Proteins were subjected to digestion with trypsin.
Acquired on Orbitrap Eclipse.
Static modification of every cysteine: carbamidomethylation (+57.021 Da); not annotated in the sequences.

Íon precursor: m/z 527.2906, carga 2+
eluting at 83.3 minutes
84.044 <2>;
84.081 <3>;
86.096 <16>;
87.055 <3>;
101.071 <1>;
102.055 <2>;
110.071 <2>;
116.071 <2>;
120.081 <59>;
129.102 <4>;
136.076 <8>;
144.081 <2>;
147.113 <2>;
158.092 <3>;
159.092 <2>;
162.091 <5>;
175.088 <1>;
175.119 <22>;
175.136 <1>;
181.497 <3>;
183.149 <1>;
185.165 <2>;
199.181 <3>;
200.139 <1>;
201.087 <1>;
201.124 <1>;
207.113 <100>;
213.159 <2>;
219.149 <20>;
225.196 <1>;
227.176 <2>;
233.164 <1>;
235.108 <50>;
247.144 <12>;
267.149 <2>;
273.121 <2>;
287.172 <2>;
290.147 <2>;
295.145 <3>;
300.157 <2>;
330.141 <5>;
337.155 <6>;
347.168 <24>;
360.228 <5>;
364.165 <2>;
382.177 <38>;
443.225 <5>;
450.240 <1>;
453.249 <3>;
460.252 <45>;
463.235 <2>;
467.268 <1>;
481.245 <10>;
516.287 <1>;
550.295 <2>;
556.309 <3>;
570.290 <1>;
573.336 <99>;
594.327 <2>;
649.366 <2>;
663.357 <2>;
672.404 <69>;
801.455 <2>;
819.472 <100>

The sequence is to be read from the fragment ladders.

The precursor is at m/z 527.2906, its charge is 2+, and its neutral mass is 1052.567 Da.

y ladder, starting at 19.018 for water plus a proton, read from the C-terminus:
y1 175.119: +156.101 = R
y2 290.147: +115.028 = D
y3 347.168: +57.021 = G
y4 460.252: +113.084 = L/I
y5 573.336: +113.084 = L/I
y6 672.404: +99.068 = V
y7 819.472: +147.068 = F
From the final y ion to the whole peptide (MH+): 234.10 = a mass that would fit A + Y, or F + S, or H + P

Beginning at a proton (1.007), read the b ions from the N-terminus:
b2 235.108: +234.101 = a mass that would fit A + Y, or F + S, or H + P
b3 382.177: +147.069 = F
b4 481.245: +99.068 = V
b5 594.327: +113.082 = L/I

These steps get as far as <234.101>FVLLGDR, leaving the gaps open. I and L are not distinguished.

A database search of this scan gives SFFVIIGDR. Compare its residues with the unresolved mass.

Gap 234.101 -> SF (234.100)
The whole peptide comes to 1052.565 Da, against 1052.567 measured.

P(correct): 99%
Peak labels: y1 = 175.119, y2 = 290.147, y3 = 347.168, y4 = 460.252, y5 = 573.336, y5^2 = 287.172, y6 = 672.404, y7 = 819.472, b2 = 235.108, b3 = 382.177, b4 = 481.245, b5 = 594.327, y1-17 = 158.092, y2-17 = 273.121, y3-17 = 330.141, y4-17 = 443.225, y5-17 = 556.309, y7-18 = 801.455, b3-18 = 364.165, b4-18 = 463.235, a2 = 207.113, a4 = 453.249, internal VI-28 = 185.165, internal II-28 = 199.181, internal VI = 213.159, internal FV-28 = 219.149, internal II = 227.176, internal FV = 247.144, internal FF-28 = 267.149, internal FF = 295.145, internal FVI = 360.228, immonium L/I = 86.096, immonium F = 120.081